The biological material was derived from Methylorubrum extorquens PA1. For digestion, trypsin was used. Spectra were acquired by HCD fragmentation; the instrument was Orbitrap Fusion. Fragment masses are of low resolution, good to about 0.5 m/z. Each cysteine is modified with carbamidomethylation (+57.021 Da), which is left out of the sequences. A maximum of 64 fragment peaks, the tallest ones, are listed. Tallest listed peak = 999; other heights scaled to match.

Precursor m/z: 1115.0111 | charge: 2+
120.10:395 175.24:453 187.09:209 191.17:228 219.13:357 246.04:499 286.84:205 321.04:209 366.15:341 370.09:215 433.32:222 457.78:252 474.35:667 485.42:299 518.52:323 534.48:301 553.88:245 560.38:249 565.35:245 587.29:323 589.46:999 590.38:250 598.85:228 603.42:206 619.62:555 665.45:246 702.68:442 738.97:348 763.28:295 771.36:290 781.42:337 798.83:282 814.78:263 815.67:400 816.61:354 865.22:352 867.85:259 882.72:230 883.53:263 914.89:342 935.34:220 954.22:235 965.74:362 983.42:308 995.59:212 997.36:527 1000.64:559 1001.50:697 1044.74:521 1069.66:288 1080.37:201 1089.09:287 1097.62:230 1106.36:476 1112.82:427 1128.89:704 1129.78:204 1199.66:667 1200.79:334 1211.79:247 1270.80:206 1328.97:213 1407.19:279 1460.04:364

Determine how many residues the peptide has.
20 amino acid residues.

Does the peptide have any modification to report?
None.

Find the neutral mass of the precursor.
2228.008 Da, i.e. (m/z − 1.00728) × 2.

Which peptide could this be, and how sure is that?
* SMFSTTDMEAQGQLLDEVAR	near certain, 99%

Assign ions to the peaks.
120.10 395 imm(F)
175.24 453 y1
187.09 209 n/a
191.17 228 a2
219.13 357 b2
246.04 499 y2
286.84 205 n/a
321.04 209 n/a
366.15 341 b3
370.09 215 n/a
433.32 222 n/a
457.78 252 n/a
474.35 667 y4
485.42 299 n/a
518.52 323 n/a
534.48 301 n/a
553.88 245 n/a
560.38 249 n/a
565.35 245 n/a
587.29 323 n/a
589.46 999 y5
590.38 250 y5 M+1
598.85 228 n/a
603.42 206 n/a
619.62 555 n/a
665.45 246 n/a
702.68 442 y6
738.97 348 n/a
763.28 295 n/a
771.36 290 n/a
781.42 337 n/a
798.83 282 n/a
814.78 263 n/a
815.67 400 y7
816.61 354 n/a
865.22 352 n/a
867.85 259 n/a
882.72 230 n/a
883.53 263 b8-H2O
914.89 342 n/a
935.34 220 n/a
954.22 235 n/a
965.74 362 n/a
983.42 308 n/a
995.59 212 n/a
997.36 527 n/a
1000.64 559 y9
1001.50 697 n/a
1044.74 521 n/a
1069.66 288 n/a
1080.37 201 n/a
1089.09 287 n/a
1097.62 230 n/a
1106.36 476 precursor-H2O(2+)
1112.82 427 n/a
1128.89 704 y10
1129.78 204 y10 M+1
1199.66 667 y11
1200.79 334 y11 M+1
1211.79 247 n/a
1270.80 206 n/a
1328.97 213 y12
1407.19 279 n/a
1460.04 364 y13

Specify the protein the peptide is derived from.
Zinc-type alcohol dehydrogenase-like protein (KEC54_09640, A0AAX3WMY8), residues 274 to 293 (shared; other genes: 1).

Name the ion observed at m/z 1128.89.
Peak m/z 1128.89 -> y10: the last 10 residues (QGQLLDEVAR), charge 1+.

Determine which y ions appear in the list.
y1, y2, y4, y5, y6, y7, y9, y10, y11, y12 and y13.

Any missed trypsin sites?
Zero missed sites.